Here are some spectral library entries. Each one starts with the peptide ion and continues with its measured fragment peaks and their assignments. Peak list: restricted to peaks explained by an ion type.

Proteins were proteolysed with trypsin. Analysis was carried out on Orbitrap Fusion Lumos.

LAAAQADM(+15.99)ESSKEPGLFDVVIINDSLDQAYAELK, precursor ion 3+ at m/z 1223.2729
129.102 138 y1-H2O
130.086 85 y1-NH3
143.081 90 internal-AA
147.112 144 y1
155.081 123 internal-PG
157.133 146 a2
185.128 319 b2
200.102 189 internal-AQ
235.107 105 internal-AY
256.165 516 b3
260.197 340 y2
268.165 228 internal-PGL
271.140 162 internal-AAQ
299.208 142 a4
314.172 99 internal-DVV
315.129 120 internal-QAD
327.203 253 b4
342.178 154 internal-AAAQ
362.169 174 internal-FDV
364.151 85 internal-YAE
371.229 215 y3-H2O
386.170 82 internal-AQAD
389.241 115 y3
415.236 112 internal-PGLF
438.232 107 b5-NH3
455.259 263 b5
460.277 404 y4
530.261 999 internal-PGLFD
623.340 507 y5
694.378 365 y6
805.407 205 y7-NH3
808.393 120 b16^2
822.436 410 y7
917.408 185 b9
937.459 439 y8
939.444 119 b18^2
1050.557 149 y9
1091.467 92 b11
1137.563 230 y10
1252.600 298 y11
1284.610 122 b13-CH4SO
1330.606 167 b13-H2O
1348.620 342 b13
1366.643 805 y12
1479.728 325 y13
1592.819 129 y14
Reliability: 99%